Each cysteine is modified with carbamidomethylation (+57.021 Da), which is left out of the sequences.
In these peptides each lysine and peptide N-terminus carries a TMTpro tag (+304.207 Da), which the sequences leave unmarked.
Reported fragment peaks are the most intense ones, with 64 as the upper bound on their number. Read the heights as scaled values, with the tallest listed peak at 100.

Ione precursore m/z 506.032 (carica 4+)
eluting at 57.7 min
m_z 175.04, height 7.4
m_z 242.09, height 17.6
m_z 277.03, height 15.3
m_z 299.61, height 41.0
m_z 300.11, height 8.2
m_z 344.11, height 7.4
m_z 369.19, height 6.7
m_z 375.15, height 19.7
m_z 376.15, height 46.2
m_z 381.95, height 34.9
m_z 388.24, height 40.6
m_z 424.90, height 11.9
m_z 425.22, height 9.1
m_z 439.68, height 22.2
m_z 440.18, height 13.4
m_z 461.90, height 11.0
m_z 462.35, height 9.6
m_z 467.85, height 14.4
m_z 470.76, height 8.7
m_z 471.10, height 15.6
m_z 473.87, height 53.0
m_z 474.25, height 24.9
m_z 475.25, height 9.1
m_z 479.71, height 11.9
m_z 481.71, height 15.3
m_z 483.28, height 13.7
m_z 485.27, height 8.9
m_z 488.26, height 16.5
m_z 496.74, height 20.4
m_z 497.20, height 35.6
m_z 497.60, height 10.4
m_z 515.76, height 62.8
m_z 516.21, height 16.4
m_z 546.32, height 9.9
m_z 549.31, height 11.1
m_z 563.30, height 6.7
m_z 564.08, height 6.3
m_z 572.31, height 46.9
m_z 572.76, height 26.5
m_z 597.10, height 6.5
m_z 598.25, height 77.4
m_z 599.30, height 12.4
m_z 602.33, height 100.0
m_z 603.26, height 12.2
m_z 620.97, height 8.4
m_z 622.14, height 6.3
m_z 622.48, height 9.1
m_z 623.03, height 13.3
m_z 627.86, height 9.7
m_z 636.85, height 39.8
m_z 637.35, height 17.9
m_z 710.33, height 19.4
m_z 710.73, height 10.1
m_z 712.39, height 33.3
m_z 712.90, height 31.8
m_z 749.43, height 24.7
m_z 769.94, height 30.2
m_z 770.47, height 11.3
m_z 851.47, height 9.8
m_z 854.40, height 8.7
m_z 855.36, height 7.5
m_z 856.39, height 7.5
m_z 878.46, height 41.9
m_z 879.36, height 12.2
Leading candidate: APEFELKDNHGR (0.99)
Modifications: only the fixed ones
Intensity explained: 58%
Source protein: Alkyl hydroperoxide reductase E (KY5_2445c, A0A291Q7J0)
Species: Streptomyces formicae
Order not shown by the fragments: P2-E3, H10-G11
Annotated peaks: 175.04 y1; 369.19 y3; 483.28 y4; 242.09 y4(2+); 598.25 y5; 299.61 y5(2+); 515.76 y6(2+); 572.31 y7(2+); 381.95 y7(3+); 636.85 y8(2+); 425.22 y8(3+); 710.33 y9(2+); 473.87 y9(3+); 376.15 b1; 602.33 b3; 749.43 b4; 878.46 b5; 496.74 b6(2+); 712.39 b7(2+); 769.94 b8(2+); 563.30 y7-H2O(2+); 599.30 y5 13C; 603.26 b3 13C; 879.36 b5 13C

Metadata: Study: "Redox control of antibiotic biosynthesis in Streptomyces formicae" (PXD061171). The specimen is from Streptomyces formicae. Recorded for this sample: material: whole-cell biomass; medium: SFM agar; time: 5 days growth. Digestion protease: trypsin. MS instrument: Orbitrap Eclipse | fragmentation: CID. Fragments were measured at unit resolution, so match them within 0.5 m/z.